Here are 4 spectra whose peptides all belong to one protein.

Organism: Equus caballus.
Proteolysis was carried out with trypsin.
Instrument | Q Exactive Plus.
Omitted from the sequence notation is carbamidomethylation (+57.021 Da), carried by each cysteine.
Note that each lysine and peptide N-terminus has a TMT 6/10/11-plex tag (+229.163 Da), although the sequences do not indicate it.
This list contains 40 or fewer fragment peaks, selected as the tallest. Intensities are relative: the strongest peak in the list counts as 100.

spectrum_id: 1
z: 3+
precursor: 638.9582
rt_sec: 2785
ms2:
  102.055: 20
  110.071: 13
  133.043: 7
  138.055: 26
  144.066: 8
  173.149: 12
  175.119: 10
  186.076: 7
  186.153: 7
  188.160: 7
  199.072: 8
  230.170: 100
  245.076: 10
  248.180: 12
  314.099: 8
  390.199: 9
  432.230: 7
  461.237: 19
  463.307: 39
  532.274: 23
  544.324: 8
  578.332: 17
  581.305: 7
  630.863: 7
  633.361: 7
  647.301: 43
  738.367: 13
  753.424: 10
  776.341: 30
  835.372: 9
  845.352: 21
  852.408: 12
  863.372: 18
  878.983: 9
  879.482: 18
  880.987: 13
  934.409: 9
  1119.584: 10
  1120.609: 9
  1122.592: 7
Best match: CAADESAENCDKS (very high)
Annotation:
imm. E 102.055
imm. C(cam) 133.043
intact tag 230.170
DE internal 245.076
b1 390.199
b2 461.237
y2 463.307
b3 532.274
y3 578.332
b4 647.301
y4 738.367
b5 776.341
y5-NH3 835.372
y5 852.408
b6 863.372
b7 934.409

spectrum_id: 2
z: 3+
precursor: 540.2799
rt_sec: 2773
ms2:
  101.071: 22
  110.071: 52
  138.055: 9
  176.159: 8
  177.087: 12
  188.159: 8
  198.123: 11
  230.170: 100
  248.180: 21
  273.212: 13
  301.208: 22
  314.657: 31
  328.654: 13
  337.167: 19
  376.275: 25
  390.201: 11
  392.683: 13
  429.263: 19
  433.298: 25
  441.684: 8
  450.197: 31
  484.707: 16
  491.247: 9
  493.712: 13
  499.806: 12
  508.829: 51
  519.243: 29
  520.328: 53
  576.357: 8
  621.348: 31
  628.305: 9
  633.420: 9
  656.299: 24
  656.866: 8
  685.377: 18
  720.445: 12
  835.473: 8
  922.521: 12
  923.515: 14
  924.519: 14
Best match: CEHQDSISGK (very high)
Annotation:
imm. Q 101.071
imm. H 110.071
intact tag 230.170
b3(2+) 328.654
y1 376.275
b1 390.201
b4(2+) 392.683
y2 433.298
b5-NH3(2+) 441.684
b5(2+) 450.197
b6-H2O(2+) 484.707
a2 491.247
b6(2+) 493.712
b2 519.243
y3 520.328
a3 628.305
b3 656.299
y5 720.445
y6 835.473

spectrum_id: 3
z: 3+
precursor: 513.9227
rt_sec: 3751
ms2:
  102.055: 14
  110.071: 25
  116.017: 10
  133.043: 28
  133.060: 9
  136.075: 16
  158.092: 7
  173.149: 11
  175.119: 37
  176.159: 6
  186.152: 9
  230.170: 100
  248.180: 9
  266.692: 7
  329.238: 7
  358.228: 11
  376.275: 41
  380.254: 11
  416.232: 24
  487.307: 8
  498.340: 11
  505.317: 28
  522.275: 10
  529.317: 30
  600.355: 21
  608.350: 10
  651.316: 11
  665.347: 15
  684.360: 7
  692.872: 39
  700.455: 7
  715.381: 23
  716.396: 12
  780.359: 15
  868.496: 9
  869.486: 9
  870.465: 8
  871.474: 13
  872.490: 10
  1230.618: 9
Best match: GELADCCEK (very high)
Annotation:
imm. E 102.055
imm. C(cam) 133.043
intact tag 230.170
y1 376.275
b2 416.232
y2-H2O 487.307
y2 505.317
b3 529.317
b4 600.355
y3 665.347
b5 715.381

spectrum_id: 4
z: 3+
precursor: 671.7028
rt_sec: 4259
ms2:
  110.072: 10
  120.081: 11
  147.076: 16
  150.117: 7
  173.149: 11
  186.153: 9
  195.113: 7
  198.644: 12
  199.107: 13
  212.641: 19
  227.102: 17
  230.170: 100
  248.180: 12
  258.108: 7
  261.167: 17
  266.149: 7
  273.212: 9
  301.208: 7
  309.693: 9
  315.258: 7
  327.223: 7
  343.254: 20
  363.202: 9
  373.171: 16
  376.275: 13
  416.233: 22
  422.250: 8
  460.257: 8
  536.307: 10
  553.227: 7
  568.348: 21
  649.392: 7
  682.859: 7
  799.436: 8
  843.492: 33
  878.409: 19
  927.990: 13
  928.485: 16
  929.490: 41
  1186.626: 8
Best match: ADFAEDKEICK (very high)
Annotation:
imm. F 120.081
intact tag 230.170
a1 273.212
b1 301.208
y1 376.275
b2 416.233
y2 536.307
y5(2+) 568.348
y3 649.392
b8(2+) 682.859
y9(2+) 799.436
b6 878.409

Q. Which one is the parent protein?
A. Albumin (ALB, P35747).

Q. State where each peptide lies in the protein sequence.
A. CAADESAENCDKS (77-89), GELADCCEK (109-117), CEHQDSISGK (288-297), ADFAEDKEICK (330-340).

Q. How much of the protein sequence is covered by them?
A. In residues: 43 of 607, or 7%.